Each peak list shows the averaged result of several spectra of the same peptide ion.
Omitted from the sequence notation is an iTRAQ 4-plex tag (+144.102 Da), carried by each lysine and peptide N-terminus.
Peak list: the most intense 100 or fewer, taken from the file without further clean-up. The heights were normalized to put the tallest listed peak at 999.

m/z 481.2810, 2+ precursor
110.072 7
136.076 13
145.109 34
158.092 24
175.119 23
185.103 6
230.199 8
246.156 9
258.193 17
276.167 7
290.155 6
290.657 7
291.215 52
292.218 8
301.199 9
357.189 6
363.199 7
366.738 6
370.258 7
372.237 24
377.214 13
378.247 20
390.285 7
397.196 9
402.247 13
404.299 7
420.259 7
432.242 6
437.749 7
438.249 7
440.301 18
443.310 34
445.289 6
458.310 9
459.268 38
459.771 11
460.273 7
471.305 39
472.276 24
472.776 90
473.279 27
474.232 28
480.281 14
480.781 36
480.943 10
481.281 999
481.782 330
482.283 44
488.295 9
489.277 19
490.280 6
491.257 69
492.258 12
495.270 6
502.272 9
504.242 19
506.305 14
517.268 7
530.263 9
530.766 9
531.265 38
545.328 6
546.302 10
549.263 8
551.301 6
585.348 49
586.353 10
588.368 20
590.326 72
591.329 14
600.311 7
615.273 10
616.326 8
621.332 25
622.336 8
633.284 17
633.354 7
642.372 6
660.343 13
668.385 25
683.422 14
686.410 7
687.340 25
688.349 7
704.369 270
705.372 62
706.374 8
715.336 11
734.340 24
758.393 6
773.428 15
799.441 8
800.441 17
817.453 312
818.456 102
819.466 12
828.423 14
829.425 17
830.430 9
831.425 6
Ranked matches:
#1 LNVNTTR [very strong]
Modifications: only the fixed ones
Elemental formula: C37[13C]3H72N13[15N]O13
Stretches of unproven order: none
Matched peaks: 145.109 = tag ion | 158.092 = y1-17 | 175.119 = y1 | 230.199 = a1 | 258.193 = b1 | 276.167 = y2 | 372.237 = b2 | 377.214 = y3 | 443.310 = a3 | 471.305 = b3 | 472.276 = parent-18^2+ | 474.232 = y4-17 | 481.281 = parent^2+ | 481.782 = parent^2+ isotope | 482.283 = parent^2+ 2nd isotope | 491.257 = y4 | 492.258 = y4 isotope | 585.348 = b4 | 586.353 = b4 isotope | 590.326 = y5 | 591.329 = y5 isotope | 668.385 = b5-18 | 687.340 = y6-17 | 688.349 = y6-17 isotope | 704.369 = y6 | 705.372 = y6 isotope | 706.374 = y6 2nd isotope

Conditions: Taxon: Plasmodium falciparum. The technique used to fragment the peptides was HCD.